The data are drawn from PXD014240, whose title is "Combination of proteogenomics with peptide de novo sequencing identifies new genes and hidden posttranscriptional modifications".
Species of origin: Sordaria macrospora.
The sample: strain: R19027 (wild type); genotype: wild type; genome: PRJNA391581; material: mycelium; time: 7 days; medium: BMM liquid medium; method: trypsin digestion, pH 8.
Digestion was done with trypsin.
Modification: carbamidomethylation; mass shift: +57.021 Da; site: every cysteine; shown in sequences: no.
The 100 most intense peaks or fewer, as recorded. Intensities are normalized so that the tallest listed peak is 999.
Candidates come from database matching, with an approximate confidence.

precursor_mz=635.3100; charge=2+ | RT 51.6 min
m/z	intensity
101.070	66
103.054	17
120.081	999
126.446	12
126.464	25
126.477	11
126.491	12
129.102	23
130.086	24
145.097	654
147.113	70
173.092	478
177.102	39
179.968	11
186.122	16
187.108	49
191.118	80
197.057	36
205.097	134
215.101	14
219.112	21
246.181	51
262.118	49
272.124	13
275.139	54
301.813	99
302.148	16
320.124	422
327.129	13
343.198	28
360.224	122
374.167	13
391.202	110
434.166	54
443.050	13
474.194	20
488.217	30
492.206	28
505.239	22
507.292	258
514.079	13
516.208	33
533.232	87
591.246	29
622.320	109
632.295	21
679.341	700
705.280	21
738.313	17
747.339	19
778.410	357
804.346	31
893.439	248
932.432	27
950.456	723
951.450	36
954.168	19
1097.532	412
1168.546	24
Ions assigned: F immonium = 120.081, y1-18 = 129.102, y1-17 = 130.086, a2 = 145.097, y1 = 147.113, b2 = 173.092, FG-28 internal = 177.102, DV-28 internal = 187.108, AF-28 internal = 191.118, FG internal = 205.097, DV internal = 215.101, AF internal = 219.112, y2 = 246.181, FN internal = 262.118, GDV internal = 272.124, b3-18 = 302.148, FGD internal = 320.124, y3-17 = 343.198, y3 = 360.224, GDFN internal = 434.166, b5-18 = 474.194, b5 = 492.206, y4 = 507.292, y5 = 622.320, y6 = 679.341, y7 = 778.410, y8 = 893.439, y9 = 950.456, y10 = 1097.532
Best candidate: TAFGDVGDFNVK, near certain, 99%
Mods: none | Molecular formula: C57H84N14O19 | Calculated monoisotopic mass: 1268.6037 Da | Bonds covered: 10 of 11 | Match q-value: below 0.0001 | Order not shown by the fragments: T1-A2